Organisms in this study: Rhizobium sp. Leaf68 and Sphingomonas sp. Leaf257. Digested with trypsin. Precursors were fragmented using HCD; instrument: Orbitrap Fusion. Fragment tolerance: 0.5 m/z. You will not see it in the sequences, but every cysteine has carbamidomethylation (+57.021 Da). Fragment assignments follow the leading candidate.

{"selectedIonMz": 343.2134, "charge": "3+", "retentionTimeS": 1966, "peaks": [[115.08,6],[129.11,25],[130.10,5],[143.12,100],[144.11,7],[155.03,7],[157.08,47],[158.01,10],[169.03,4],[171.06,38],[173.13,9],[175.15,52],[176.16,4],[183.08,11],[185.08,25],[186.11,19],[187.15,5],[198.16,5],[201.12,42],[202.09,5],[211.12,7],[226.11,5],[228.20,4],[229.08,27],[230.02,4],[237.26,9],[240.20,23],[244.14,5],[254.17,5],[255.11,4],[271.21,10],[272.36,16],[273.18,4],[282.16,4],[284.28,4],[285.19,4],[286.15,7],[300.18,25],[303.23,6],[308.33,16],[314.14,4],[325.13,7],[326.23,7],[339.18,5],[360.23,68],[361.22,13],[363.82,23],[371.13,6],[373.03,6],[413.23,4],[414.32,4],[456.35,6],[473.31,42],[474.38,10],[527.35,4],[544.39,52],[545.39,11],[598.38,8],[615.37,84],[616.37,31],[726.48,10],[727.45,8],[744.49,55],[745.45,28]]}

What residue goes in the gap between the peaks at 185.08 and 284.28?
Difference 99.20, in line with valine (V) (residue mass 99.07).

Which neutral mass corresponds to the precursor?
1026.618 Da; that is (m/z − 1.00728) times 3.

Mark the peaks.
| m/z | ion |
|---|---|
| 615.37 | y6+ |
| 360.23 | y3+ |
| 744.49 | y7+ |
| 175.15 | y1+ |
| 544.39 | y5+ |
| 157.08 | y1-H2O+ or a2+ |
| 473.31 | y4+ |
| 616.37 | y6+ 13C |
| 745.45 | y7+ 13C |
| 185.08 | b2+ |
| 308.33 | y6++ |
| 361.22 | y3+ 13C |
| 545.39 | y5+ 13C |
| 474.38 | y4+ 13C |
| 237.26 | y4++ |
| 598.38 | y6-NH3+ |
| 286.15 | y2-NH3+ |
| 303.23 | y2+ |
| 413.23 | b4+ |
| 284.28 | b3+ |

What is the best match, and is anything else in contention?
{"IAVEAAIGKR": "confident, 99%"}

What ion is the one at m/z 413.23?
The signal at m/z 413.23 corresponds to b4+, namely the first 4 residues (IAVE), charge 1+.

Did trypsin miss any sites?
Uncut after K9; total 1.

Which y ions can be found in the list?
y1, y2, y3, y4, y5, y6 and y7.

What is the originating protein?
UDP-glucose 4-epimerase (galE, A0A7Y7UT57, Sphingomonas sanguinis), residues 198 to 207 (other genes whose proteins hold it: 3).